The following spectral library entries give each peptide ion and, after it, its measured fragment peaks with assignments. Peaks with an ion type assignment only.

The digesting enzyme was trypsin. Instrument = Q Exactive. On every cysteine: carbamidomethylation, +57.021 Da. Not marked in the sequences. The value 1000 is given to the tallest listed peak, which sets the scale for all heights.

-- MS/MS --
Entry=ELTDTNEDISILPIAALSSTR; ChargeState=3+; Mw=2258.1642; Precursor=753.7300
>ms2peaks
[175.119] 29 = y1, [183.150] 133 = int. LP-CO, [211.144] 63 = int. LP, [215.139] 48 = a2, [282.181] 46 = int. PIA, [353.218] 49 = int. PIAA, [363.199] 26 = y3, [450.231] 62 = y4,
[542.248] 42 = b5-H2O, [563.315] 67 = y5, [634.352] 117 = y6, [705.390] 286 = y7, [785.329] 68 = b7-H2O, [803.348] 21 = b7, [818.476] 75 = y8, [897.519] 25 = y9-H2O,
[900.361] 26 = b8-H2O, [915.527] 1000 = y9, [918.370] 68 = b8, [1028.612] 101 = y10, [1031.455] 31 = b9, [1100.474] 103 = b10-H2O, [1228.724] 44 = y12
Reliability: high, 99%

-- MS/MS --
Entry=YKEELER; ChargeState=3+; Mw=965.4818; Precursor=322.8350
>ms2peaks
[102.055] 172 = immonium E, [136.076] 1000 = immonium Y, [158.092] 57 = y1-NH3, [175.119] 487 = y1, [259.093] 30 = int. EE, [275.138] 39 = b2-NH3, [286.150] 184 = y2-H2O, [287.132] 53 = y2-NH3,
[292.165] 45 = b2, [304.161] 519 = y2, [402.216] 38 = y6++, [417.244] 183 = y3, [421.208] 58 = b3, [528.276] 99 = y4-H2O, [546.286] 126 = y4, [657.321] 78 = y5-H2O,
[675.330] 263 = y5, [786.399] 74 = y6-NH3
Reliability: high, 99%

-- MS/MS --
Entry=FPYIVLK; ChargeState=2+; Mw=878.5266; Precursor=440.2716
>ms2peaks
[70.066] 658 = immonium P, [72.082] 134 = immonium V, [84.081] 181 = immonium K-NH3, [86.097] 482 = immonium L/I, [120.081] 1000 = immonium F, [129.103] 214 = y1-H2O, [130.087] 132 = y1-NH3, [136.076] 116 = immonium Y,
[147.113] 191 = y1, [185.165] 30 = int. IV-CO, [213.160] 27 = int. IV, [217.134] 77 = a2, [233.129] 130 = int. PY-CO, [245.129] 32 = b2, [249.160] 51 = int. YI-CO, [260.197] 154 = y2,
[261.124] 248 = int. PY, [277.155] 155 = int. YI, [359.265] 116 = y3, [374.208] 348 = int. PYI, [376.223] 134 = int. YIV, [408.193] 25 = b3, [472.350] 124 = y4, [473.276] 208 = int. PYIV,
[635.414] 336 = y5, [732.468] 632 = y6
Reliability: high, 99%